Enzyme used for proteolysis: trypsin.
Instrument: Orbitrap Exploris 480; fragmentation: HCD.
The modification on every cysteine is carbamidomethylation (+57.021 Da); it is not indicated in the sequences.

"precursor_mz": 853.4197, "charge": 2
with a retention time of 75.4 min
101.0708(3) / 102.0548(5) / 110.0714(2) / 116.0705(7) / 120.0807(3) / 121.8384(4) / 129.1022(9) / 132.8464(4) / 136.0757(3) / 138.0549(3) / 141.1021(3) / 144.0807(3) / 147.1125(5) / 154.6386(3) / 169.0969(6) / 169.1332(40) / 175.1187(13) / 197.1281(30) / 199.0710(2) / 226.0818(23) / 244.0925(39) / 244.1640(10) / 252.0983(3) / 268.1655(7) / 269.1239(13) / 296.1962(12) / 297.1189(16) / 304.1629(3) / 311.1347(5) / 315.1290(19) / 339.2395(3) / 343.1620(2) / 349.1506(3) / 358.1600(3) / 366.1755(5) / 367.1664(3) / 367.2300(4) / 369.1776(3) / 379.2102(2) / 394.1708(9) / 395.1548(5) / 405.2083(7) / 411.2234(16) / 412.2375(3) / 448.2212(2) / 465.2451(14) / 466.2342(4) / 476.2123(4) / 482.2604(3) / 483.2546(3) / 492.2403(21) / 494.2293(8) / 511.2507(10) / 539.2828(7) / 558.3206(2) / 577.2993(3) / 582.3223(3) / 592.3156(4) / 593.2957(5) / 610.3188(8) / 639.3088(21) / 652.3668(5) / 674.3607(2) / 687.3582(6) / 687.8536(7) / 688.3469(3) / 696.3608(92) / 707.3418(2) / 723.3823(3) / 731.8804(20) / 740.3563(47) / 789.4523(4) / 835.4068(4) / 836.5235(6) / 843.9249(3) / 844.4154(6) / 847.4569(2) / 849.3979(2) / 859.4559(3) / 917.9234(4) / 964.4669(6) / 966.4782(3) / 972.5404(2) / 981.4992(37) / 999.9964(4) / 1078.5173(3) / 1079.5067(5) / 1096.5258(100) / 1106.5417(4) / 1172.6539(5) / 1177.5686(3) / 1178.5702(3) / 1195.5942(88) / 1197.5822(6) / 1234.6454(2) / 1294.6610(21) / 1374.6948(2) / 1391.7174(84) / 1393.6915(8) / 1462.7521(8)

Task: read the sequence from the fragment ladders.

The neutral mass of the precursor (m/z 853.4197, 2+) is 1704.825 Da.

y series read C-terminus first; origin at water plus a proton (19.018):
y1 175.1187: +156.1009 = R
y2 304.1629: +129.0442 = E
y3 405.2083: +101.0454 = T
y4 492.2403: +87.0320 = S
y5 639.3088: +147.0685 = F
y6 740.3563: +101.0475 = T
y8 981.4992: +241.1429 = a gap, perhaps L/I + Q
y9 1096.5258: +115.0266 = D
y10 1195.5942: +99.0684 = V
y11 1294.6610: +99.0668 = V
y12 1391.7174: +97.0564 = P
y13 1462.7521: +71.0347 = A
Remainder from the last y ion to MH+: 243.08 = a gap, perhaps D + Q, or E + N

b series, N-terminal residue first, counted from a proton (1.007):
b2 244.0925: +243.0852 = a gap, perhaps D + Q, or E + N, or G + W
b3 315.1290: +71.0365 = A
b5 511.2507: +196.1217 = a gap, perhaps P + V
b6 610.3188: +99.0681 = V

Partial sequence: {243.0852}APVVD{241.1429}TFSTER.

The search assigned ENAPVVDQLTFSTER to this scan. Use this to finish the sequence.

The gap of 243.0852 is EN, calculated 243.086.
The gap of 241.1429 is QL, calculated 241.143.
Calculated mass 1704.832 Da; observed 1704.825 Da.

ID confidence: 99%
Fragment ions:
m/z 101.0708: imm Q
m/z 102.0548: a1
m/z 120.0807: imm F
m/z 141.1021: AP-CO internal
m/z 169.0969: AP internal
m/z 169.1332: PV-CO internal
m/z 175.1187: y1
m/z 197.1281: PV internal
m/z 226.0818: b2-H2O
m/z 244.0925: b2
m/z 268.1655: APV internal
m/z 296.1962: PVV internal
m/z 297.1189: b3-H2O
m/z 304.1629: y2
m/z 315.1290: b3
m/z 343.1620: VDQ internal
m/z 394.1708: b4-H2O
m/z 395.1548: b4-NH3
m/z 405.2083: y3
m/z 411.2234: PVVD internal
m/z 483.2546: a5
m/z 492.2403: y4
m/z 494.2293: b5-NH3
m/z 511.2507: b5
m/z 539.2828: PVVDQ internal
m/z 582.3223: a6
m/z 593.2957: b6-NH3
m/z 610.3188: b6
m/z 639.3088: y5
m/z 652.3668: PVVDQL internal
m/z 687.3582: y12-H2O++
m/z 687.8536: y12-NH3++
m/z 696.3608: y12++
m/z 707.3418: b7-H2O
m/z 731.8804: y13++
m/z 740.3563: y6
m/z 844.4154: precursor-H2O++
m/z 964.4669: y8-NH3
m/z 981.4992: y8
m/z 1078.5173: y9-H2O
m/z 1079.5067: y9-NH3
m/z 1096.5258: y9
m/z 1178.5702: y10-NH3
m/z 1195.5942: y10
m/z 1197.5822: b11-NH3
m/z 1294.6610: y11
m/z 1374.6948: y12-NH3
m/z 1391.7174: y12
m/z 1462.7521: y13
Apparently also in the isolation window: SGGFALSLIEATPADKK, 2+, precursor 852.96. Ions: y1 147.1125, b4 349.1506, y5 558.3206, y8 859.4559, y9 972.5404, y11 1172.6539